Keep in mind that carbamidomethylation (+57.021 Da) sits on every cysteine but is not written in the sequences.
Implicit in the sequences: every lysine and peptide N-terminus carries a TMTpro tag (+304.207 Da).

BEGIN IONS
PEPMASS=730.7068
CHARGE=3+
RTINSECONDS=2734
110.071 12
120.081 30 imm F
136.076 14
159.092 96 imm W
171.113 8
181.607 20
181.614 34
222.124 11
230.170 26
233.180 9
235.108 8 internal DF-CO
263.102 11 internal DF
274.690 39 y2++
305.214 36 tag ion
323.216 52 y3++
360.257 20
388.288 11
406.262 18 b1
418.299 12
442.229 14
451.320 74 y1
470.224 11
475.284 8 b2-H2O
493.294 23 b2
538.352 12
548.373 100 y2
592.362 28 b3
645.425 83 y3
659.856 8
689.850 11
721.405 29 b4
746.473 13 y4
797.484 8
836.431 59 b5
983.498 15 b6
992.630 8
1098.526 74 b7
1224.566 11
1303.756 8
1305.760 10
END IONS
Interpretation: TSVEDFDWCTPPK [0.99]
Modified residues: only the fixed ones
Precursor error: +1.2 ppm
Bond coverage: 11 of 12
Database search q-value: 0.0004
Protein: Structural maintenance of chromosomes flexible hinge domain-containing protein 1 (SMCHD1, A6NHR9)
Termini: one end was not made by the enzyme

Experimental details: Sampled organism(s): Homo sapiens. The sample: material: Merkel cell carcinoma cells. Peptides were generated by digestion with trypsin. Spectra were acquired by HCD fragmentation; the instrument was Orbitrap Eclipse.